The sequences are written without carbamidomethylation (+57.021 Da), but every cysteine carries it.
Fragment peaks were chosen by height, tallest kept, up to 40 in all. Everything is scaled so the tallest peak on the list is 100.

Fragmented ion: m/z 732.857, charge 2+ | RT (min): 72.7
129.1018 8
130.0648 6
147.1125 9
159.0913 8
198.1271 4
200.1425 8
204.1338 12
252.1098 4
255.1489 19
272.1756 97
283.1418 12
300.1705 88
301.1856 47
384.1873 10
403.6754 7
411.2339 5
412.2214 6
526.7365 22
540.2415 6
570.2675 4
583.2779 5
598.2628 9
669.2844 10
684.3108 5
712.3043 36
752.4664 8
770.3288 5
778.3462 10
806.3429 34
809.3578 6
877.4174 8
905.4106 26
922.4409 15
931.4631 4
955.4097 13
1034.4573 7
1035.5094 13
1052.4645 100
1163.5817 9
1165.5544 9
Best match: WLIPGQEQEHVE
Conf.: 90%
Calculated monoisotopic mass: 1463.7045 Da
Taxon: Homo sapiens
Assignments:
129.1018 8 unassigned
130.0648 6 unassigned
147.1125 9 unassigned
159.0913 8 immonium W
198.1271 4 unassigned
200.1425 8 unassigned
204.1338 12 unassigned
252.1098 4 unassigned
255.1489 19 unassigned
272.1756 97 a2
283.1418 12 int PGQ
300.1705 88 b2
301.1856 47 unassigned
384.1873 10 y3
403.6754 7 unassigned
411.2339 5 unassigned
412.2214 6 unassigned
526.7365 22 y9²⁺
540.2415 6 int PGQEQ
570.2675 4 unassigned
583.2779 5 y10²⁺
598.2628 9 unassigned
669.2844 10 int PGQEQE
684.3108 5 unassigned
712.3043 36 unassigned
752.4664 8 unassigned
770.3288 5 y6
778.3462 10 unassigned
806.3429 34 unassigned
809.3578 6 unassigned
877.4174 8 unassigned
905.4106 26 unassigned
922.4409 15 unassigned
931.4631 4 unassigned
955.4097 13 y8
1034.4573 7 y9-H2O
1035.5094 13 unassigned
1052.4645 100 y9
1163.5817 9 unassigned
1165.5544 9 y10

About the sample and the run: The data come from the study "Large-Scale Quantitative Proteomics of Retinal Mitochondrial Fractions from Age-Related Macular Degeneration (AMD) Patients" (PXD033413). The biological source of the sample is Homo sapiens. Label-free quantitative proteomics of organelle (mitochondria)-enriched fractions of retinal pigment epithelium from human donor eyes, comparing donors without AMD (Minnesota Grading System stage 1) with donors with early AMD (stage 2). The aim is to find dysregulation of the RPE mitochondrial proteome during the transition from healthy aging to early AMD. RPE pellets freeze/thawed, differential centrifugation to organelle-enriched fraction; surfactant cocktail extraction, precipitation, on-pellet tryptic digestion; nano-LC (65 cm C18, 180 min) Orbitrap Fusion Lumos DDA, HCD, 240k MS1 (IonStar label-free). Sample conditions: material: retinal pigment epithelium, organelle-enriched fraction; clinical group: early AMD (Minnesota Grading System stage 2). Protease used: trypsin. Acquisition was done on Orbitrap Fusion Lumos.